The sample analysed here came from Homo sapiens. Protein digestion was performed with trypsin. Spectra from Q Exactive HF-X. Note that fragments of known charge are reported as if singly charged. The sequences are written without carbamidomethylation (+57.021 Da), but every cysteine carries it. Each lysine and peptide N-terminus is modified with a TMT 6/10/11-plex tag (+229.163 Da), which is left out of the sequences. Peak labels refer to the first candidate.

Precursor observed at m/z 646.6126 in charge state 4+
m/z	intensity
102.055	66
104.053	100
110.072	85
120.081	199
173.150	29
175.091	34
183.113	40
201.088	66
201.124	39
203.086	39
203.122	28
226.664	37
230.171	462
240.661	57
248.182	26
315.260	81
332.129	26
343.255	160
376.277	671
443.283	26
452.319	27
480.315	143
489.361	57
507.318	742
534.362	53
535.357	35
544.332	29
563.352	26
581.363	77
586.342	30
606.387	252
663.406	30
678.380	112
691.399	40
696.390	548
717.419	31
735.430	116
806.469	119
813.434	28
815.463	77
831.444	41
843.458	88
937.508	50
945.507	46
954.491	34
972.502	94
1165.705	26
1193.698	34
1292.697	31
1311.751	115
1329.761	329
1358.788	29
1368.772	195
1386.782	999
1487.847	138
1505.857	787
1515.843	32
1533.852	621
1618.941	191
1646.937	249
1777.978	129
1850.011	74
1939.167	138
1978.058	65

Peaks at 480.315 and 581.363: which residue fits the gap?
The step is 101.048; threonine (T) has residue mass 101.048 and matches it.

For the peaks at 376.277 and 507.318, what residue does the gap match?
The peaks are 131.041 apart, matching methionine (M) with residue mass 131.040.

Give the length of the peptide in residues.
A total of 16 residues.

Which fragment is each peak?
immonium E = 102.055; immonium M = 104.053; immonium H = 110.072; immonium F = 120.081; int MA-CO = 175.091; int AE = 201.088; int MA = 203.086; cleaved tag = 230.171; b2++ = 240.661; a1 = 315.260; int MAE = 332.129; b1 = 343.255; y1 = 376.277; a2 = 452.319; b2 = 480.315; y2 = 507.318; int EKG = 544.332; b3-H2O = 563.352; b3 = 581.363; y3 = 606.387; b4-H2O = 678.380; int FEKG = 691.399; b4 = 696.390; y4-H2O = 717.419; y4 = 735.430; y5 = 806.469; b10-NH3++ = 815.463; b5 = 843.458; y6 = 937.508; b6-H2O = 954.491; b6 = 972.502; b7-H2O = 1311.751; b7 = 1329.761; a8 = 1358.788; b8-H2O = 1368.772; b8 = 1386.782; a9 = 1505.857; b9-H2O = 1515.843; b9 = 1533.852; a10 = 1618.941; b10 = 1646.937; b11 = 1777.978; b13 = 1978.058

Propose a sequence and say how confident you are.
1) IHTDFEKGFIMAEVMK - 99%

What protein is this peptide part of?
Obg-like ATPase 1 (OLA1, Q9NTK5), residues 334 to 349.

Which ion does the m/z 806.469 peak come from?
It is y5 at m/z 806.469: the last 5 residues (AEVMK), charge 1+.

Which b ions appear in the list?
b1, b2, b3, b4, b5, b6, b7, b8, b9, b10, b11 and b13.

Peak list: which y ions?
y1, y2, y3, y4, y5 and y6.